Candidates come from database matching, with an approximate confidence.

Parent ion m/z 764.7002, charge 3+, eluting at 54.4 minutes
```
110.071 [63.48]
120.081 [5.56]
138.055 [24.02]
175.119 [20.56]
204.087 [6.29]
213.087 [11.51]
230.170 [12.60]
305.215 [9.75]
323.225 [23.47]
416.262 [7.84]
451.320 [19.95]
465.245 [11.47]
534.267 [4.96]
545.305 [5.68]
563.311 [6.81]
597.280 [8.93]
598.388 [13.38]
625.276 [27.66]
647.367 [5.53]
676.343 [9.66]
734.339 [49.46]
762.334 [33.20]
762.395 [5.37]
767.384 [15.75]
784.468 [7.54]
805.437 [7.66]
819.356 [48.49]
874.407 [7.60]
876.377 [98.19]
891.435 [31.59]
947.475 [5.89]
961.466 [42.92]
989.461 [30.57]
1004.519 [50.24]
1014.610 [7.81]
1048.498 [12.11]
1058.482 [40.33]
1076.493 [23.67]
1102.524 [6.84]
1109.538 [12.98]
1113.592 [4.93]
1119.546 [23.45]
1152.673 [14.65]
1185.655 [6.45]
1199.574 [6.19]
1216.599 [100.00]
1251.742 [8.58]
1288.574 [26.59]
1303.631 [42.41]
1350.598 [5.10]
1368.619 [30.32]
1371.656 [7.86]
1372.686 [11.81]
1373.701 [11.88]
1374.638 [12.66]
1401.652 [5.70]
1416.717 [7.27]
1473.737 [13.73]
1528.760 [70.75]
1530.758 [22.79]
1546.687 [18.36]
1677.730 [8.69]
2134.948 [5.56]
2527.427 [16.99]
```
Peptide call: (+304.21)-C(+57.02)C(+57.02)HGGLSPDLQSMEQIR (0.99)
Modifications: a TMTpro tag on the N-terminus, carbamidomethylation on C1 and carbamidomethylation on C2 | Elemental formula: C87[13C]7H155N27[15N]2O31S3 | Mass error: +0.3 ppm | Explained intensity: 68% | Backbone bonds with an ion: 14 of 16 | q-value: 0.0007 | Observed mass: 2291.079 Da | Cleavage: one end was not made by the enzyme
Fragment ions: {"175.119": "y1", "416.262": "y3", "545.305": "y4", "676.343": "y5", "891.435": "y7", "1004.519": "y8", "1119.546": "y9", "1216.599": "y10", "1303.631": "y11", "1416.717": "y12", "1473.737": "y13", "1530.758": "y14", "465.245": "b1", "625.276": "b2", "762.334": "b3", "819.356": "b4", "876.377": "b5", "989.461": "b6", "1076.493": "b7", "1288.574": "b9", "1401.652": "b10", "1102.524": "y9-NH3", "1199.574": "y10-NH3", "1058.482": "b7-H2O", "597.280": "a2", "734.339": "a3", "961.466": "a6", "1048.498": "a7", "213.087": "int. PD", "110.071": "H immonium", "305.215": "tag ion"}

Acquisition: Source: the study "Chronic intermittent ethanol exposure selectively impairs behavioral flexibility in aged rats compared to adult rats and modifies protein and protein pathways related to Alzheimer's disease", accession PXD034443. The sample was taken from Rattus norvegicus. Conditions of this sample: material: hippocampus; time: young adult (8 weeks old at start); tmt mix: ethanol gavage and water gavage rats; fraction: 18. Protease used: trypsin. Data acquired on Q Exactive HF.